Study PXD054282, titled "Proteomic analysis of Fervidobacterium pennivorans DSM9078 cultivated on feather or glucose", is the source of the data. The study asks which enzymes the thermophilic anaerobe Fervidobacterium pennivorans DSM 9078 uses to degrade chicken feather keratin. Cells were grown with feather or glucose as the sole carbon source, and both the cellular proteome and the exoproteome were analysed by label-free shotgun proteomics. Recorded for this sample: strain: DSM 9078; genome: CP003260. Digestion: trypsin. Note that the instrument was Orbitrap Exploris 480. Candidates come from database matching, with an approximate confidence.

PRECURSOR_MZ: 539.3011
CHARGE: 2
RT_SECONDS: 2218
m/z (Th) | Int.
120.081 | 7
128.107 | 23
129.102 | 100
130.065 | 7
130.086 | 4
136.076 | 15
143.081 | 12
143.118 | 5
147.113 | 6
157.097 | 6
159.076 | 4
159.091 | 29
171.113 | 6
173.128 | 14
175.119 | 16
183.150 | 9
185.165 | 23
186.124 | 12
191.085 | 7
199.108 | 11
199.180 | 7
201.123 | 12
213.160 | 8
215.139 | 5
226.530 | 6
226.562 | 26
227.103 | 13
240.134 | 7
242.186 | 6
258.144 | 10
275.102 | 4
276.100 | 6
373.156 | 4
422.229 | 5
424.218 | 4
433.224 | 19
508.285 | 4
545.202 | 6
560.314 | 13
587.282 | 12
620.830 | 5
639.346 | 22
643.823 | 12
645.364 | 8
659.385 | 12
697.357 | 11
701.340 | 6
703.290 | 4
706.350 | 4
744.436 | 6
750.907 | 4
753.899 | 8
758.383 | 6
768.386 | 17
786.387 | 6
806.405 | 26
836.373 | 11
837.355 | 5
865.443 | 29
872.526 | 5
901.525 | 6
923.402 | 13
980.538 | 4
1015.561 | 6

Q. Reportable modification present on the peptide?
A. Nope.

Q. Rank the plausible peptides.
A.
* IVPETTVYR [98%]

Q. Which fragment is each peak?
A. 175.119 [y(1)], 639.346 [y(5)], 768.386 [y(6)], 865.443 [y(7)], 433.224 [y(7)^2], 213.160 [b(2)], 424.218 [y(7)-H2O^2], 185.165 [a(2)], 136.076 [Imm-Y]

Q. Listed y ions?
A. y1, y5, y6 and y7.

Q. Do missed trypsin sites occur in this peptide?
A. None were missed.

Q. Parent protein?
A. ATPase with chaperone activity, ATP-binding subunit (Ferpe_0227, H9UA35), residues 122 to 130.

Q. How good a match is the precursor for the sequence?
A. Error in ppm: +1.0 (calculated m/z 539.3006).